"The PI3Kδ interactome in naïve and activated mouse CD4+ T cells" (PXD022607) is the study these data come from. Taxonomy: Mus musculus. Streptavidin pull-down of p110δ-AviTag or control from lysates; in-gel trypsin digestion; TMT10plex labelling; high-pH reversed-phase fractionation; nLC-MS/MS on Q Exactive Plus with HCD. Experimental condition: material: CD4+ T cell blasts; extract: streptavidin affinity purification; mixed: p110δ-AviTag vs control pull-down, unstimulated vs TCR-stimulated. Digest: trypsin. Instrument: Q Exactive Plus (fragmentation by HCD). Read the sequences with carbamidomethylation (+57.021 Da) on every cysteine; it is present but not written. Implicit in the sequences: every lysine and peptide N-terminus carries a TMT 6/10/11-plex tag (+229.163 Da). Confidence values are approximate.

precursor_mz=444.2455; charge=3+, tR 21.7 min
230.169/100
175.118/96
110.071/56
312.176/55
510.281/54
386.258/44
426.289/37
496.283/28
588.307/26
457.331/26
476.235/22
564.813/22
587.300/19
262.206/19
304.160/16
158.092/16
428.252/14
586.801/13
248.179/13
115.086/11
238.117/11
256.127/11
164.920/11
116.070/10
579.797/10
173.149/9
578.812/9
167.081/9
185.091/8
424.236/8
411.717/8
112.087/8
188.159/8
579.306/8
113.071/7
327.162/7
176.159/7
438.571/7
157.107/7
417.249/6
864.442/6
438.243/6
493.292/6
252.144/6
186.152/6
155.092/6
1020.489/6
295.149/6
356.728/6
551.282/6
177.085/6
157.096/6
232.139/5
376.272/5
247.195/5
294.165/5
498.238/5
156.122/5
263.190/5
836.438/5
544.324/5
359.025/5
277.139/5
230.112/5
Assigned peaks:
  175.118 y(1)
  312.176 y(2)
  498.238 y(4)
  428.252 y(5)++
  476.235 b(2)
  417.249 b(3)++
  510.281 b(5)++
  578.812 b(6)++
  157.107 y(1)-H2O
  158.092 y(1)-NH3
  294.165 y(2)-H2O
  295.149 y(2)-NH3
  438.243 p-H2O+++
  438.571 p-NH3+++
  544.324 internal-KGE
  110.071 immonium H
  112.087 immonium R-NH3
  230.169 tag ion
Ranking:
1. MDKGEHR	90%
PTMs: only the fixed ones
Chemical formula: C50[13C]8H97N15[15N]2O16S
Calculated mass: 1329.7229 Da
Precursor error: -6.2 ppm
Backbone bonds with an ion: 4 of 6
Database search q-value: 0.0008
From protein: RNA-binding protein EWS (Ewsr1, Q61545)
Species: Mus musculus
Precursor neutral mass: 1329.715 Da